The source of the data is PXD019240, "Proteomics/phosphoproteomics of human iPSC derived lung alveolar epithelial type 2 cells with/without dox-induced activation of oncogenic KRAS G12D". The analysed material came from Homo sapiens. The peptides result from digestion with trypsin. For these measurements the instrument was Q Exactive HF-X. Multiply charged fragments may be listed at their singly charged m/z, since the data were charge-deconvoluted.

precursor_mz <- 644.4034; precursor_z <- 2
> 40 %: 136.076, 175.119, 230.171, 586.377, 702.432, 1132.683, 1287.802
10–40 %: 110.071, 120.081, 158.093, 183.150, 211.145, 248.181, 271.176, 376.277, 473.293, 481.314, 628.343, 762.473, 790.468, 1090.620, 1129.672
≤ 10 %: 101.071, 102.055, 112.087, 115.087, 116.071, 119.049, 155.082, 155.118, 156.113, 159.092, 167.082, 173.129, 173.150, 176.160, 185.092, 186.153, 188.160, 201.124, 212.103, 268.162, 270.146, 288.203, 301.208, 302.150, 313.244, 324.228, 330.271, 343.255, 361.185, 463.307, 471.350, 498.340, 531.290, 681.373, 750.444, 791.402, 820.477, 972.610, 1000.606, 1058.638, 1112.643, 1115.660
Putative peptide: (+229.16)-KLDGFPLLR (very weak, 35%); alternatively K(+229.16)LDGFPLLR (very weak, 30%)
These differ only in where the modification sits.
Observed mass: 1286.792 Da
Explained peaks for the first candidate: 175.119 [y1 +R] | 288.203 [y2 +L] | 498.340 [y4 +PL] | 702.432 [y6 +GF] | 471.350 [b2 +(+229.16)-KL] | 586.377 [b3 +D] | 790.468 [b5 +GF] | 1000.606 [b7 +PL] | 158.093 [y1-NH3] | 271.176 [y2-NH3] | 481.314 [y4-NH3] | 330.271 [a1] | 762.473 [a5] | 972.610 [a7] | 1287.802 [parent] | 302.150 [int(GFP)] | 324.228 [int(PLL)] | 112.087 [Imm-R-NH3] | 120.081 [Imm-F] | 230.171 [whole tag]